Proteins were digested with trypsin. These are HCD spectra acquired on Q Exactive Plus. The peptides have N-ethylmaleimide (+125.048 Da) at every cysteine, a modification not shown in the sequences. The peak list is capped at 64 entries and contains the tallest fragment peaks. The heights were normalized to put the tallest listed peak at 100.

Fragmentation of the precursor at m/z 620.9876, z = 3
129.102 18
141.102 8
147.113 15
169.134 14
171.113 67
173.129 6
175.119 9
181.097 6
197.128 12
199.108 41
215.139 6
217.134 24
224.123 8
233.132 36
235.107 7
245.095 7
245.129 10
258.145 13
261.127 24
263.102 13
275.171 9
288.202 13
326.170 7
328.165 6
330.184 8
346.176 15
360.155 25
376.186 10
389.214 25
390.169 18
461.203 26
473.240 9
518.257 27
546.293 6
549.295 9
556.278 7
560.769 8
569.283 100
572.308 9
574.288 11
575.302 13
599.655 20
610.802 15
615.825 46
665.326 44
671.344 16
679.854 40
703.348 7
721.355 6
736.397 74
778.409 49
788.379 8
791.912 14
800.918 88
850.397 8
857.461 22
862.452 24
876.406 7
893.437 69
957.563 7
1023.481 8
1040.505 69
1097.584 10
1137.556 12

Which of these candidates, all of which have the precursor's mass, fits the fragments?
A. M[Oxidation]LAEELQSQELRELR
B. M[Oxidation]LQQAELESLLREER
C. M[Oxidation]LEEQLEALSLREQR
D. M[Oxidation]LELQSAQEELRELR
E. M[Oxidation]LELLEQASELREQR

M[Oxidation]LELQSAQEELRELR, choice D. How many b and y ions does each candidate match? 6 for A, 4 for B, 6 for C, 10 for D and 7 for E.

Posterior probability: 0.99
Fragment annotation: 175.119 [y(1)], 197.128 [b(2)-CH4SO], 233.132 [a(2)], 261.127 [b(2)], 288.202 [y(2)], 326.170 [b(3)-CH4SO], 390.169 [b(3)], 572.308 [y(9)^2+], 599.655 [parent-CH4SO^3+], 615.825 [y(10)^2+], 671.344 [y(11)-NH3^2+], 679.854 [y(11)^2+], 736.397 [y(12)^2+], 791.912 [y(13)-H2O^2+], 800.918 [y(13)^2+], 857.461 [y(14)^2+]
Likely interfering peptide: TPFDLFENQK (2+), giving 147.113 [y(1)], 199.108 [b(2)], 275.171 [y(2)], 346.176 [b(3)], 389.214 [y(3)], 461.203 [b(4)], 518.257 [y(4)], 574.288 [b(5)], 665.326 [y(5)], 721.355 [b(6)], 778.409 [y(6)], 850.397 [b(7)], 893.437 [y(7)], 1040.505 [y(8)], 1137.556 [y(9)]